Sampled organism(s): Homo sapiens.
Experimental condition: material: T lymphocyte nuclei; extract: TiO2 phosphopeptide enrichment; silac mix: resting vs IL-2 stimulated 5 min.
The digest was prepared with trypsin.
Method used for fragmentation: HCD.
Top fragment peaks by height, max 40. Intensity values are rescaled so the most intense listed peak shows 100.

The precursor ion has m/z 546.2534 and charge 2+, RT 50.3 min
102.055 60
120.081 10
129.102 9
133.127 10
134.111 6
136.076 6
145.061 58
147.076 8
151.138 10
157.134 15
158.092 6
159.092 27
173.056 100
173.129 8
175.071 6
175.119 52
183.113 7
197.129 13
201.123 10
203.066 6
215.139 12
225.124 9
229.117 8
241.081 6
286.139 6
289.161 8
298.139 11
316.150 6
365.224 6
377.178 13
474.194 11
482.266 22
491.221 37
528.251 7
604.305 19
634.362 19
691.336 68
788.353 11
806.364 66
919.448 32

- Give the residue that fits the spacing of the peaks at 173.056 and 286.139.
  Gap of 113.083 observed, consistent with residue mass 113.084 for leucine or isoleucine (L/I).

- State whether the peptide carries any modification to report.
  Affirmative: carbamylation on the N-terminus.

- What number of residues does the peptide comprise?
  Length: 9 residues.

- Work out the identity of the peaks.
    175.119 y(1)
  377.178 y(3)
  491.221 y(4)
  604.305 y(5)
  691.336 y(6)
  806.364 y(7)
  919.448 y(8)
  173.056 b(1)
  286.139 b(2)
  158.092 y(1)-NH3
  474.194 y(4)-NH3
  788.353 y(7)-H2O
  145.061 a(1)
  173.129 SL-CO internal
  175.071 DS-CO internal
  183.113 SL-H2O internal
  201.123 SL internal
  203.066 DS internal
  229.117 LD internal
  298.139 LDS-H2O internal
  316.150 LDS internal
  102.055 E immonium

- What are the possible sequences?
  (carb)-ELDSLNSDR
Estimated confidence: 99%
Close rivals: none in contention

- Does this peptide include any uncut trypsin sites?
  No missed cleavages.

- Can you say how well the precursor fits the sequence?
  By calculation the m/z is 546.2518, which means an error of +2.9 ppm.